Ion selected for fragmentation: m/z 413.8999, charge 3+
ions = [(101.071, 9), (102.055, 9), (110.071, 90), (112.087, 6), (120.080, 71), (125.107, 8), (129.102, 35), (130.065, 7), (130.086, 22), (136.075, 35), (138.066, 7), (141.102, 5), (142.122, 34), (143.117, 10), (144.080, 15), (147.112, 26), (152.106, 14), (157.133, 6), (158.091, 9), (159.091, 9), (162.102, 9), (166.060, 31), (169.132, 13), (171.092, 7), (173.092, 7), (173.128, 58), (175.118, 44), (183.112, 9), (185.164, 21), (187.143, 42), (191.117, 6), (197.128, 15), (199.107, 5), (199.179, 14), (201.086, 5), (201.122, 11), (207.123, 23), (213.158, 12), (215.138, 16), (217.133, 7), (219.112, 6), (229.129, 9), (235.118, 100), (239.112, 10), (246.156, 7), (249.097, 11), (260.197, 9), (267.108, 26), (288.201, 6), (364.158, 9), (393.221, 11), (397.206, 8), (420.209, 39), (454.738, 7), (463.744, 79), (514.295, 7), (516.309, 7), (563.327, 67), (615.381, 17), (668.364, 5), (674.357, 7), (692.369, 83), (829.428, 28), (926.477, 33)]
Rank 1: LTVPHEGLFAR, probability 0.99
Formula: C57H90N16O15; Theoretical neutral mass: 1238.6772 Da; Error: +0.6 ppm; Backbone bonds with an ion: 8 of 10; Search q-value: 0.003; Precursor neutral mass: 1238.678 Da; Order not fixed by the main ion series: L1-T2, G7-L8
Ions assigned: 175.118 y1 +R, 246.156 y2 +A, 393.221 y3 +F, 563.327 y5 +GL, 692.369 y6 +E, 829.428 y7 +H, 926.477 y8 +P, 463.744 y8²⁺, 215.138 b2 +LT, 158.091 y1-NH3, 229.129 y2-NH3, 674.357 y6-H2O, 454.738 y8-H2O²⁺, 197.128 b2-H2O, 187.143 a2, 173.128 int TV-CO, 183.112 int TV-H2O, 191.117 int FA-CO, 201.122 int TV, 207.123 int PH-CO, 219.112 int FA, 235.118 int PH, 239.112 int HE-CO, 249.097 int HE-H2O, 267.108 int HE, 364.158 int PHE, 102.055 imm. E, 110.071 imm. H, 112.087 imm. R-NH3, 120.080 imm. F

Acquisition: The peptides come from proteins digested with trypsin. Mass spectrometer: Q Exactive. Fragmentation method: HCD.